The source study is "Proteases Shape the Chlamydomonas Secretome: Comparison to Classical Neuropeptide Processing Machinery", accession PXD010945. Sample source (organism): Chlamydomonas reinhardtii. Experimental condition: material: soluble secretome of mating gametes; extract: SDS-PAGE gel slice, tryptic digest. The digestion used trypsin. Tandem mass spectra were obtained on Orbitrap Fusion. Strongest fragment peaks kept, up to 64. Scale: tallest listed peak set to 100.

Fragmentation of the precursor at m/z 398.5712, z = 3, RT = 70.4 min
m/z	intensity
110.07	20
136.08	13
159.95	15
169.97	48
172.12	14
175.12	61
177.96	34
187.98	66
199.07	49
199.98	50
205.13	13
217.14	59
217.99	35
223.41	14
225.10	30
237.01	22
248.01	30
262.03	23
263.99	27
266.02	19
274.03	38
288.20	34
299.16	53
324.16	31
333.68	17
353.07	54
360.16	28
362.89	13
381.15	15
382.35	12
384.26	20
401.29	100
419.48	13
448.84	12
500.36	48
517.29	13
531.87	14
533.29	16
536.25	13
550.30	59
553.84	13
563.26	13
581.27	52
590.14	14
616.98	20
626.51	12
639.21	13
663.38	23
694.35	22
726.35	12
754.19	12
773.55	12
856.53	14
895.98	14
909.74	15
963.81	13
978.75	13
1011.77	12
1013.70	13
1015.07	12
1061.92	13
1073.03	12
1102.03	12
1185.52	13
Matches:
- LSHQDLVLLR, 99%
Calculated monoisotopic mass: 1192.6928 Da
Mass error: -0.9 ppm
Organism: Chlamydomonas reinhardtii
Residues the ladder does not order: L1-H3, Q4-D5
Explained peaks:
y1 +R: 175.12
y2 +L: 288.20
y3 +L: 401.29
y4 +V: 500.36
y7 +QDL: 856.53
b5: 581.27
b6 +L: 694.35
y3-NH3: 384.26
b5-H2O: 563.26
internal HQD: 381.15
imm(H): 110.07